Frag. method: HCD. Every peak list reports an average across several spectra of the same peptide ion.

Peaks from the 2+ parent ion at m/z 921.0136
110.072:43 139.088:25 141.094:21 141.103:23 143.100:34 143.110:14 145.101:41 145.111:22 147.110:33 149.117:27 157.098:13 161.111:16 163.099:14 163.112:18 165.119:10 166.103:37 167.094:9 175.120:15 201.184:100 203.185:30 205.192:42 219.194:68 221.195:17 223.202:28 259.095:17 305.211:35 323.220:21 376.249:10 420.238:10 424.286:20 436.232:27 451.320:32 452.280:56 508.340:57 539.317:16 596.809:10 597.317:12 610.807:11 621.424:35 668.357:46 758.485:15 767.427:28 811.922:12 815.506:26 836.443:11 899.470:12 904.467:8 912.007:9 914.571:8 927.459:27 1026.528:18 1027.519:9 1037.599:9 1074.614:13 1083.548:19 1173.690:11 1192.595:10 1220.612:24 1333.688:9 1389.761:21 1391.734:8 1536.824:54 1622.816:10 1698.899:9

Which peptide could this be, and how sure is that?
(+304.21)-FSEVC(+57.02)VGHLGK(+304.21)
Est. probability: 99%

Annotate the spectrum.
451.320 is y1 | 508.340 is y2 | 621.424 is y3 | 758.485 is y4 | 815.506 is y5 | 914.571 is y6 | 1074.614 is y7 | 1173.690 is y8 | 1389.761 is y10 | 452.280 is b1 | 539.317 is b2 | 668.357 is b3 | 767.427 is b4 | 927.459 is b5 | 1026.528 is b6 | 1083.548 is b7 | 1220.612 is b8 | 610.807 is b8++ | 1333.688 is b9 | 424.286 is a1 | 899.470 is a5 | 912.007 is prec-H2O++ | 110.072 is imm. H | 305.211 is tag ion | 1027.519 is b6 isotope

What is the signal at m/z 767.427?
The peak at m/z 767.427 belongs to b4, i.e. the first 4 residues (FSEV), charge 1+.